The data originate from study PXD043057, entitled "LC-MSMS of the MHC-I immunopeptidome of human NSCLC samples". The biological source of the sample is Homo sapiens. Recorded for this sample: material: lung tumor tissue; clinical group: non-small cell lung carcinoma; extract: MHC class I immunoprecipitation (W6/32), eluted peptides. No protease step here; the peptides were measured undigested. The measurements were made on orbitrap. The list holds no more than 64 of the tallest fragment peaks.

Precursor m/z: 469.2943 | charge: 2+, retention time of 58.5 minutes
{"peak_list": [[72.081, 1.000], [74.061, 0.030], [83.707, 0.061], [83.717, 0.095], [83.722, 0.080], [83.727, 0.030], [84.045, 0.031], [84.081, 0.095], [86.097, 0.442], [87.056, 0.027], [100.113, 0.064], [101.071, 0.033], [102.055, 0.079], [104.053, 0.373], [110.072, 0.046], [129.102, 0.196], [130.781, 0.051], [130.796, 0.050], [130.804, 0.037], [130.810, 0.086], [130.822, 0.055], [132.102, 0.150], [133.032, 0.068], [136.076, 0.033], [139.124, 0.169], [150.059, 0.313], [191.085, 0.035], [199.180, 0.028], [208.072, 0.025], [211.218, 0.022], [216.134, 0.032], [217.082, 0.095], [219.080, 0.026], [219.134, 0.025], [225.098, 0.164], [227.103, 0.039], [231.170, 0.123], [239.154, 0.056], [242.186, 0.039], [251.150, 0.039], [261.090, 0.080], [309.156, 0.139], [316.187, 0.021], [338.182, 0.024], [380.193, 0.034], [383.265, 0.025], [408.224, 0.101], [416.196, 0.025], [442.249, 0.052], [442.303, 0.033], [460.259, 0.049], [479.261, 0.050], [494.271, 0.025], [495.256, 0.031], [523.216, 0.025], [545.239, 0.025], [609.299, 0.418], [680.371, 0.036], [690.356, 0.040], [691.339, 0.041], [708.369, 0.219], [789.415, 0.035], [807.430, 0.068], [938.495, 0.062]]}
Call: SHIGVLKAL
Match confidence: 40%
Not ruled out: none in contention
Peak annotations: imm. V 72.081, imm. K-NH3 84.081, imm. L/I 86.097, imm. H 110.072, y1 132.102, b2 225.098, b3 338.182, internal IGVL 383.265, b5 494.271